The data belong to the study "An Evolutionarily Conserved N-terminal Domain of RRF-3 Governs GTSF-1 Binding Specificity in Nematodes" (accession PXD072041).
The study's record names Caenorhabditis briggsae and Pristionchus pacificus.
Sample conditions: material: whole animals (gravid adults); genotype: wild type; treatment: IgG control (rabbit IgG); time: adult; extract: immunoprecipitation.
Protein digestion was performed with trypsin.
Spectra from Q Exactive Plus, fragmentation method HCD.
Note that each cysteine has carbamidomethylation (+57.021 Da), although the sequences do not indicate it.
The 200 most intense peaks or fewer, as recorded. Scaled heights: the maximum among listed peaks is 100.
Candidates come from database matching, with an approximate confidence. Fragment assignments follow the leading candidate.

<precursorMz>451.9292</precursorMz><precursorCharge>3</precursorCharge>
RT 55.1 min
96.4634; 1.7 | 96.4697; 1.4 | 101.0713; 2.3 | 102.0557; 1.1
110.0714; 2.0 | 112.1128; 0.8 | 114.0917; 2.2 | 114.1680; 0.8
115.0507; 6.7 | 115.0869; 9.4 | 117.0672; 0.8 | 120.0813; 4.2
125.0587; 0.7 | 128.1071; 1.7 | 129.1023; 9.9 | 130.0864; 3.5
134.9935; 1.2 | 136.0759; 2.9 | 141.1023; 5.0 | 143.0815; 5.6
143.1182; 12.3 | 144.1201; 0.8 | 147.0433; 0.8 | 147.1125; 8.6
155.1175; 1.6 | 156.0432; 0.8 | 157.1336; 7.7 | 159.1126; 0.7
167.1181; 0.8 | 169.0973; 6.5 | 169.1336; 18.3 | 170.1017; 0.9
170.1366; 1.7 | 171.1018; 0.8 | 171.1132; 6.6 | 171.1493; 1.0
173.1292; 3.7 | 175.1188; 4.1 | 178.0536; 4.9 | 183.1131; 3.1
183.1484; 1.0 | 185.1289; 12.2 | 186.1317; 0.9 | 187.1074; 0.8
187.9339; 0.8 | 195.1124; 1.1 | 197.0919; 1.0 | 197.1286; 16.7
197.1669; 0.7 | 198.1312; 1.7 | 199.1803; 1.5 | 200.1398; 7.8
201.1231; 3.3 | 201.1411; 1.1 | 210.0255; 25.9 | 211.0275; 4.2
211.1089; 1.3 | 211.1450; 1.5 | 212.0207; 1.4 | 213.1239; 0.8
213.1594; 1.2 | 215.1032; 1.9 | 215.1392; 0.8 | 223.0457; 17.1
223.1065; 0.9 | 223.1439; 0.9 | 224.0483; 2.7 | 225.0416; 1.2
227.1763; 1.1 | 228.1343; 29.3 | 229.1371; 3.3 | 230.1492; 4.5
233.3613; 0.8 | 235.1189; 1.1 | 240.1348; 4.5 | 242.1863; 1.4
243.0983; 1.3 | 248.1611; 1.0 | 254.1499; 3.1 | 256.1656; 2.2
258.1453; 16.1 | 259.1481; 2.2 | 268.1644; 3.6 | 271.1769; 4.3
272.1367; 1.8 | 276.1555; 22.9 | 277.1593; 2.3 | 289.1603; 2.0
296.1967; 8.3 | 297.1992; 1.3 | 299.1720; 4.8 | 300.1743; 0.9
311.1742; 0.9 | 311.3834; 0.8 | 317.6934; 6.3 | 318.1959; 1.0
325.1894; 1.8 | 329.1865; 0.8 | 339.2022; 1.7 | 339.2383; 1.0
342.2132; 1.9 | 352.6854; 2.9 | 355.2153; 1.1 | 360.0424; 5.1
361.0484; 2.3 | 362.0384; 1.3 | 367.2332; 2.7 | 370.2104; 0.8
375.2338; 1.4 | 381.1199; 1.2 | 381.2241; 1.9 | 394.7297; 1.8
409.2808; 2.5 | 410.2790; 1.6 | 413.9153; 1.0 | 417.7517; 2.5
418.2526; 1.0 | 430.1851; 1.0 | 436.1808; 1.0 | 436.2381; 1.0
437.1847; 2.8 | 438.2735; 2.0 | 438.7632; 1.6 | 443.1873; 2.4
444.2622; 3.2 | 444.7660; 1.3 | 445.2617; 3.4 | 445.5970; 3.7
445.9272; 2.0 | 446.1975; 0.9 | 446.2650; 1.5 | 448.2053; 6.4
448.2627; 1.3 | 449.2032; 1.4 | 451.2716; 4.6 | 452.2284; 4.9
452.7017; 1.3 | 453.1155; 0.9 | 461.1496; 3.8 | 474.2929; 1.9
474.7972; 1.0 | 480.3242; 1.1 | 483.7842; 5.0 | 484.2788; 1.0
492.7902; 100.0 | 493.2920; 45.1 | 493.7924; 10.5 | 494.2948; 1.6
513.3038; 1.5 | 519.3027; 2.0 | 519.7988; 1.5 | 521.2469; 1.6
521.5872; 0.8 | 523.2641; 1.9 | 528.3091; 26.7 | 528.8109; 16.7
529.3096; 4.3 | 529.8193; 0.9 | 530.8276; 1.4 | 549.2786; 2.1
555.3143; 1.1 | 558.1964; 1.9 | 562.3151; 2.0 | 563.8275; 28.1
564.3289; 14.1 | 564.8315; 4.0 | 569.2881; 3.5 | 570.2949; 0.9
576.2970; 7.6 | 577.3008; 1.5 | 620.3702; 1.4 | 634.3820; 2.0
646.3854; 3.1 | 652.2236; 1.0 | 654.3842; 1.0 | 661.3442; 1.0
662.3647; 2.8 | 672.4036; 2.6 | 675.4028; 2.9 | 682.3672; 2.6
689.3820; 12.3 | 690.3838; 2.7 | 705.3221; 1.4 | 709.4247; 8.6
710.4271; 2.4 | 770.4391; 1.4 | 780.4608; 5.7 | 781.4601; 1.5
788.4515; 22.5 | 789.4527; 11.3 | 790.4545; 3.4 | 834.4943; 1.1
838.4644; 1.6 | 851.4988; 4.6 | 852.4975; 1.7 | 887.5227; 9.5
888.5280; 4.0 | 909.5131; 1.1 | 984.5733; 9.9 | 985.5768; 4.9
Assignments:
147.1125 → y1 +K
276.1555 → y2 +E
448.2053 → y4 +GD
576.2970 → y5 +K
689.3820 → y6 +L
788.4515 → y7 +V
394.7297 → y7^2+
887.5227 → y8 +V
444.2622 → y8^2+
984.5733 → y9 +P
492.7902 → y9^2+
528.3091 → y10^2+ +A
563.8275 → y11^2+ +A
620.3702 → y12^2+ +L
413.9153 → y12^3+
115.0507 → b2 +GG
228.1343 → b3 +L
299.1720 → b4 +A
370.2104 → b5 +A
129.1023 → y1-18
130.0864 → y1-17
258.1453 → y2-18
770.4391 → y7-18
483.7842 → y9-18^2+
484.2788 → y9-17^2+
519.3027 → y10-18^2+
555.3143 → y11-17^2+
200.1398 → a3
271.1769 → a4
342.2132 → a5
115.0869 → int(AA-28)
141.1023 → int(AP-28)
143.0815 → int(AA)
143.1182 → int(GL-28)
157.1336 → int(LA-28)
169.0973 → int(AP)
169.1336 → int(PV-28)
171.1132 → int(GL)
185.1289 → int(LA)
197.1286 → int(PV)
213.1594 → int(VL)
240.1348 → int(AAP)
242.1863 → int(LK)
256.1656 → int(LAA)
268.1644 → int(APV)
296.1967 → int(PVV)
339.2022 → int(AAPV)
367.2332 → int(APVV)
409.2808 → int(PVVL)
102.0557 → Imm-E
144.1201 → int(GL-28) isotope
170.1017 → int(AP) isotope
170.1366 → int(PV-28) isotope
186.1317 → int(LA) isotope
198.1312 → int(PV) isotope
201.1411 → a3 isotope
229.1371 → b3 isotope
259.1481 → y2-18 isotope
277.1593 → y2 isotope
297.1992 → int(PVV) isotope
300.1743 → b4 isotope
444.7660 → y8^2+ isotope
493.2920 → y9^2+ isotope
493.7924 → y9^2+ 2nd isotope
494.2948 → y9^2+ 3rd isotope
528.8109 → y10^2+ isotope
529.3096 → y10^2+ 2nd isotope
564.3289 → y11^2+ isotope
564.8315 → y11^2+ 2nd isotope
577.3008 → y5 isotope
690.3838 → y6 isotope
789.4527 → y7 isotope
790.4545 → y7 2nd isotope
888.5280 → y8 isotope
985.5768 → y9 isotope
Leading candidate: GGLAAPVVLKGDEK (prob. 0.99)
Formula: C60H104N16O19; Error: -0.4 ppm; From protein: ATP-synt_ab domain-containing protein (WBGene00108325, A0A2A6D199); Residues: 254-267; Protein's organism: Pristionchus pacificus; Precursor neutral mass: 1352.766 Da; Stretches of unproven order: G11-D12